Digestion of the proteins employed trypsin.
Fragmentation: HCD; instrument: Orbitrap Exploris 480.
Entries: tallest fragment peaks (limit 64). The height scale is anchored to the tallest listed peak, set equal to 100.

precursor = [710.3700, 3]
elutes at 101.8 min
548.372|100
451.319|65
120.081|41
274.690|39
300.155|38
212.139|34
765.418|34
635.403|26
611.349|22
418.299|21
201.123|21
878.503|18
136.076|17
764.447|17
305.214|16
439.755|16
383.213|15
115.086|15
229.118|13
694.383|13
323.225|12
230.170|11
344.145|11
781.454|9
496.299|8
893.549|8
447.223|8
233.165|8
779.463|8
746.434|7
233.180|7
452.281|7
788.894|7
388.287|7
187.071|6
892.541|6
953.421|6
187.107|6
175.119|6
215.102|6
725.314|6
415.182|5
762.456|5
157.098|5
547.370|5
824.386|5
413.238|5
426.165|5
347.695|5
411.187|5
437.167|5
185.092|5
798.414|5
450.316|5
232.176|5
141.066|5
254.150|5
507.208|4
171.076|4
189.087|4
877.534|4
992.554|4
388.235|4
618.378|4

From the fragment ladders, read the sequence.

The uncharged mass of the precursor at m/z 710.3700 (3+) is 2128.088 Da.

y series | from C-terminus | start H2O + H+ (19.018):
y1 451.319: +432.301 = K(+304.21)
y2 548.372: +97.053 = P
y3 635.403: +87.031 = S
y4 764.447: +129.044 = E
y5 877.534: +113.087 = L/I
y6 992.554: +115.020 = D
Beyond the last y ion, up to the whole peptide (MH+): 1136.54 = a gap of unknown composition

b series (read from the N-terminus; start 1.007, a proton):
b 187.071: +186.064 = a gap (could be W, or A + D, or E + G, in either order)
b 300.155: +113.084 = L/I
b 447.223: +147.068 = F
b 725.314: +278.091 = a gap (could be D + Y, or F + M, or M + M(+15.99), in either order)
b 824.386: +99.072 = V
b 953.421: +129.035 = E

Across the two ladders, b 953.421 to the complement of y 992.554: 184.13 = a gap (could be A + L/I, in either order)

These singly charged ions give only part of the sequence: <186.064>LF<278.091>VE<184.13>DLESPK[+304.2071]. Any L could be I.

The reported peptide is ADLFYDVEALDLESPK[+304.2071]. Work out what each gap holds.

Gap 186.064 -> AD (186.064)
Gap 278.091 -> YD (278.090)
Gap 184.13 -> AL (184.121)
The peptide's calculated mass is 2128.090 Da.

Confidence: 99%
Fragment assignments: 548.372 y2, 451.319 y1, 120.081 imm F, 274.690 y2^2, 300.155 b3, 635.403 y3, 201.123 int(DL-CO), 136.076 imm Y, 764.447 y4, 305.214 whole tag, 229.118 int(DL), 694.383 y10-NH3^2, 344.145 int(DVE), 447.223 b4, 746.434 y4-H2O, 187.071 b2, 953.421 b8, 187.107 int(DV-CO), 215.102 int(DV), 725.314 b6, 415.182 int(DVEA), 157.098 int(SP-CO), 824.386 b7, 413.238 int(VEAL), 426.165 int(FYD), 185.092 int(SP), 507.208 int(YDVE), 877.534 y5, 992.554 y6, 618.378 y3-NH3